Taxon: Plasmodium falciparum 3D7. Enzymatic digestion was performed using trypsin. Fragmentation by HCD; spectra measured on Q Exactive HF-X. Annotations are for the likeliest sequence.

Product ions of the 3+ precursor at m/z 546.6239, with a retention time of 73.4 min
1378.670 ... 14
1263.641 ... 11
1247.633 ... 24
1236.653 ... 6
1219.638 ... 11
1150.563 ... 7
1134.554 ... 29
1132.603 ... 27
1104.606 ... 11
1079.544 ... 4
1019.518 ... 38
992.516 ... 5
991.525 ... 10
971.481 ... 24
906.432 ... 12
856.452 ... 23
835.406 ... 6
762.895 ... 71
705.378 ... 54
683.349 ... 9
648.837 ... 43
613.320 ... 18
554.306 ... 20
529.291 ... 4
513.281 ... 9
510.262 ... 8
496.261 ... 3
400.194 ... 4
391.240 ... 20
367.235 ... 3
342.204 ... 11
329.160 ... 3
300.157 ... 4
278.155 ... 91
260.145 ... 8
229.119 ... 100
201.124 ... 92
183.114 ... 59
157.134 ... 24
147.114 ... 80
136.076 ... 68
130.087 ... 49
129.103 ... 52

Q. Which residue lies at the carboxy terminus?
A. K = lysine.

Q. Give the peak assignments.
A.
147.114  y1
278.155  y2
391.240  y3
554.306  y4
683.349  y5
613.320  y10^2
648.837  y11^2
705.378  y12^2
762.895  y13^2
229.119  b2
342.204  b3
1247.633  b11
129.103  y1-H2O
130.087  y1-NH3
260.145  y2-H2O
201.124  a2
1219.638  a11
300.157  internal-DLA
329.160  internal-GRD
400.194  internal-AGRD
136.076  Y immonium

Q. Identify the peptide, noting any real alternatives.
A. LDLAGRDLTEYLMK
How sure: almost certain

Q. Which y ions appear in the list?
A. y1, y2, y3, y4, y5, y10, y11, y12 and y13.

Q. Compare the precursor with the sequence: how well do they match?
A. The theoretical m/z is 546.6238, which gives an error of +0.3 ppm.

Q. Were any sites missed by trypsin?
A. 1, located after R6.